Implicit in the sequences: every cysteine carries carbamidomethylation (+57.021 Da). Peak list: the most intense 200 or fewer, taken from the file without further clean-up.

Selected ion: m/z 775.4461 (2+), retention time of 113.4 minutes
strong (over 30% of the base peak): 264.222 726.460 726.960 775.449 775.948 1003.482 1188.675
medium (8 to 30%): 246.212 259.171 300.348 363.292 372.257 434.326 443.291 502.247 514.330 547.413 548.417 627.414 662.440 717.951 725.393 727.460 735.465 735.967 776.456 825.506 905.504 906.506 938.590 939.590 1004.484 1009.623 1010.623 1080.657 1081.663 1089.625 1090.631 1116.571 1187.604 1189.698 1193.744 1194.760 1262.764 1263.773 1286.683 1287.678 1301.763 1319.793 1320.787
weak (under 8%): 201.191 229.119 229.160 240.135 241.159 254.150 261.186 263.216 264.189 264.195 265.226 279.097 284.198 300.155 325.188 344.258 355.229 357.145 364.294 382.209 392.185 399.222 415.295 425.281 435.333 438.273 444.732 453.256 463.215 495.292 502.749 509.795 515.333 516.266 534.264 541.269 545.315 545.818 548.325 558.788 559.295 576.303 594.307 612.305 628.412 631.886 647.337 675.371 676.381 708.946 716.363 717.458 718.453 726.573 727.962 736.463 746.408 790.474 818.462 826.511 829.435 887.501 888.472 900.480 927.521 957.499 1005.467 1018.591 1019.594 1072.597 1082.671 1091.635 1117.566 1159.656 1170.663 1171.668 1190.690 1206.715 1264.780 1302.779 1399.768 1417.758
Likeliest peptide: K(+4)GS(ph)LAALYDLAVLK(+4)
ID confidence: near certain
Monoisotopic mass: 1548.8768 Da
Explained intensity: 80%
Bonds covered: 12 of 13
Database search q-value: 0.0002
Protein's organism: Homo sapiens
Precursor neutral mass: 1548.878 Da
Labelled peaks:
- p-H3PO4^2, 726.460
- p-H3PO4^2 13C, 726.960
- p^2, 775.449
- y2, 264.222
- p^2 13C, 775.948
- b9, 1003.482
- p-H3PO4^2 13C2, 727.460
- b11-H3PO4, 1089.625
- b11, 1187.604
- y9, 1009.623
- y5, 547.413
- b9 13C, 1004.484
- y10, 1080.657
- b9-H3PO4, 905.504
- b11-H3PO4 13C, 1090.631
- y12-H3PO4, 1262.764
- y8, 938.590
- y3, 363.292
- y7, 825.506
- y10 13C, 1081.663
- p^2 13C2, 776.456
- b5-H3PO4, 443.291
- y9 13C, 1010.623
- y13-H3PO4, 1319.793
- b4-H3PO4, 372.257
- y12-H3PO4 13C, 1263.773
- b3-H3PO4, 259.171
- y13-H3PO4 13C, 1320.787
- y4, 434.326
- b7, 725.393
- b12, 1286.683
- b10, 1116.571
- b9^2, 502.247
- b7-H3PO4, 627.414
- y11, 1193.744
- b12 13C, 1287.678
- y8 13C, 939.590
- y6, 662.440
- y2-H2O, 246.212
- b6-H3PO4, 514.330
- y5 13C, 548.417
- b9-H3PO4 13C, 906.506
- b11-H3PO4^2, 545.315
- b10-H3PO4, 1018.591
- b11-H3PO4 13C2, 1091.635
- b6, 612.305
- y2 13C, 265.226
- b5, 541.269
- int. YD, 279.097
- b10 13C, 1117.566
- int. LYD, 392.185
- b10^2, 558.788
- b8-H3PO4, 790.474
- y10 13C2, 1082.671
- y3 13C, 364.294
- b10-H3PO4^2, 509.795
- y7 13C, 826.511
- b11^2, 594.307
- b13, 1399.768
- b11-H3PO4^2 13C, 545.818
- b9^2 13C, 502.749
- b7-H3PO4 13C, 628.412
- p-H3PO4^2 13C3, 727.962
- b9-H3PO4^2, 453.256
- y12-H3PO4 13C2, 1264.780
- y12-H3PO4^2, 631.886
- y13, 1417.758
- int. LAV, 284.198
- b10-H3PO4 13C, 1019.594
- int. DLA, 300.155
- int. DL, 229.119
- int. DLAV, 399.222
- b6-H3PO4 13C, 515.333
- b8^2, 444.732
- y4 13C, 435.333
- b3, 357.145

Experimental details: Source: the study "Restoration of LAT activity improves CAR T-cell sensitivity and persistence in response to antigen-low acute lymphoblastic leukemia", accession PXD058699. The sample was obtained from Homo sapiens. Sample conditions: strain: Jurkat (CD22BBz CAR clone) co-incubated with NALM6; material: cells; time: 15 min co-incubation; extract: phosphopeptides (TiO2 and Fe-NTA enrichment); fraction: high pH fraction 6. Proteins were digested with trypsin. Instrument: Q Exactive HF-X (fragmentation by HCD).